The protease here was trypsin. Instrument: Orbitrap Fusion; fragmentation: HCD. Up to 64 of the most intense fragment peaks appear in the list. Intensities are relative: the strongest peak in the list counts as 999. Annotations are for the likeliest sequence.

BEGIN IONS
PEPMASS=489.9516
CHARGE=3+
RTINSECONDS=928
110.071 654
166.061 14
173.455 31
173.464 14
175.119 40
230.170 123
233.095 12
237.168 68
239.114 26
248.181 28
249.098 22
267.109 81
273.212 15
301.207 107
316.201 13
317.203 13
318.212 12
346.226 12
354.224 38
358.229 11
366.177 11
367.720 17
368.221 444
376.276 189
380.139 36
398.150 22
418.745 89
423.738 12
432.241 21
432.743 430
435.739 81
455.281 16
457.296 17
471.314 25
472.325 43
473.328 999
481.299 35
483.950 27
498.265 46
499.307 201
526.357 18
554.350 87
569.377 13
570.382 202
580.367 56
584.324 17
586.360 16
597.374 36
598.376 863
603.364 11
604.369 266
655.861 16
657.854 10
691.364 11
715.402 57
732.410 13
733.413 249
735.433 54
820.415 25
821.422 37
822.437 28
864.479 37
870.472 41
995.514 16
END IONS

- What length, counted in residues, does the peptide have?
  9 residues.

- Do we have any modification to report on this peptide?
  Yes; a TMT 6/10/11-plex tag on the N-terminus and a TMT 6/10/11-plex tag on K9.

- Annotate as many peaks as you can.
  110.071 [imm. H], 230.170 [whole tag], 237.168 [y2++], 239.114 [internal HE-CO], 249.098 [internal HE-H2O], 267.109 [internal HE], 273.212 [a1+], 301.207 [b1+], 366.177 [internal VHE], 368.221 [b5++], 376.276 [y1+], 380.139 [internal HEM-H2O], 398.150 [internal HEM], 423.738 [b6-H2O++], 432.743 [b6++], 435.739 [y5++], 471.314 [a3+], 473.328 [y2+], 481.299 [b3-H2O+], 483.950 [parent-H2O+++], 498.265 [b7++], 499.307 [b3+], 570.382 [a4+], 580.367 [b4-H2O+], 584.324 [y8++], 586.360 [y3-H2O+], 598.376 [b4+], 604.369 [y3+], 715.402 [y4-H2O+], 733.413 [y4+], 735.433 [b5+], 864.479 [b6+], 870.472 [y5+], 995.514 [b7+]

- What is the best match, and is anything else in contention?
  [+229.1629]-APTVHEMPK[+229.1629], 99%

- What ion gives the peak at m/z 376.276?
  The m/z 376.276 peak is y1+, meaning the last residue (K), charge 1+.

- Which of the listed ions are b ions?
  b1, b3, b4, b5, b6 and b7.

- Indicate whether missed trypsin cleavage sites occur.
  Zero.

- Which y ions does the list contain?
  y1, y2, y3, y4, y5 and y8.